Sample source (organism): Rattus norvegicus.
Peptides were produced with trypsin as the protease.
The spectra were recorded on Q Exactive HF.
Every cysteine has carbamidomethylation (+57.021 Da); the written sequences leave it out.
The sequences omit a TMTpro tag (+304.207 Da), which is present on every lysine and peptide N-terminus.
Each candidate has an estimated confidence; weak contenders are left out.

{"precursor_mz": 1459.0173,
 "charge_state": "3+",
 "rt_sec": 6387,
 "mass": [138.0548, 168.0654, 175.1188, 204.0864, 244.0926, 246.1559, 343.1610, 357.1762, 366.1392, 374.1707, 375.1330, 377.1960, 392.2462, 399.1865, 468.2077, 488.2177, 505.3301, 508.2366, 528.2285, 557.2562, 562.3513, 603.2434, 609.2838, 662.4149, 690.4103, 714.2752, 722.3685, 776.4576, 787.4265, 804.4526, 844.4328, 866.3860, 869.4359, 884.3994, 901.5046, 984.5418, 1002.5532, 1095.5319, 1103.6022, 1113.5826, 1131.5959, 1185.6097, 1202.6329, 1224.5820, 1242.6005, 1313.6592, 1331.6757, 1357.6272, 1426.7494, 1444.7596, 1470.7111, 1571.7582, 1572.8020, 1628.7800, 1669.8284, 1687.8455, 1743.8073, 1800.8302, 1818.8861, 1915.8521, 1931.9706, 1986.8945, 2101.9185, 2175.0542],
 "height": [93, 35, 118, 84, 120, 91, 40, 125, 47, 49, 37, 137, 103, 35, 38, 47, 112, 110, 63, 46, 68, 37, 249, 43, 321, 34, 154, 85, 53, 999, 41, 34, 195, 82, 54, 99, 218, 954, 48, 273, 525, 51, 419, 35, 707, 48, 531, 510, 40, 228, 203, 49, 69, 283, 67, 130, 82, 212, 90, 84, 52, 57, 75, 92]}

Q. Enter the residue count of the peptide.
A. It contains 37 residues.

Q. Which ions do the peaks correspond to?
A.
175.1188 y_1 +R
246.1559 y_2 +A
377.1960 y_3 +M
508.2366 y_4 +M
609.2838 y_5 +T
722.3685 y_6 +L
869.4359 y_7 +F
1095.5319 y_9 +PE
1242.6005 y_10 +F
1357.6272 y_11 +D
1470.7111 y_12 +I
1571.7582 y_13 +T
1628.7800 y_14 +G
1743.8073 y_15 +N[Deamidated]
1800.8302 y_16 +G
1915.8521 y_17 +D
1986.8945 y_18 +A
2101.9185 y_19 +D
392.2462 b_1 +S
505.3301 b_2 +L
562.3513 b_3 +G
690.4103 b_4 +Q
804.4526 b_5 +N
901.5046 b_6 +P
1002.5532 b_7 +T
1131.5959 b_8 +E
1202.6329 b_9 +A
1331.6757 b_10 +E
1444.7596 b_11 +L
1687.8455 b_13 +QD
1818.8861 b_14 +M
1931.9706 b_15 +I
2175.0542 b_17 +NE
1224.5820 y_10-H2O
787.4265 b_5-NH3
984.5418 b_7-H2O
1113.5826 b_8-H2O
1185.6097 b_9-NH3
1313.6592 b_10-H2O
1426.7494 b_11-H2O
1669.8284 b_13-H2O
662.4149 a_4
776.4576 a_5
1103.6022 a_8
244.0926 int(QD)
343.1610 int(NEV)
357.1762 int(LQD)
374.1707 int(FPE)
375.1330 int(QDM)
399.1865 int(PTEA)
488.2177 int(LQDM)
528.2285 int(PTEAE)

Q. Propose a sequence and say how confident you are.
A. SLGQNPTEAELQDMINEVDADGN[Deamidated]GTIDFPEFLTMMAR - near certain

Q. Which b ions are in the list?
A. b1, b2, b3, b4, b5, b6, b7, b8, b9, b10, b11, b13, b14, b15 and b17.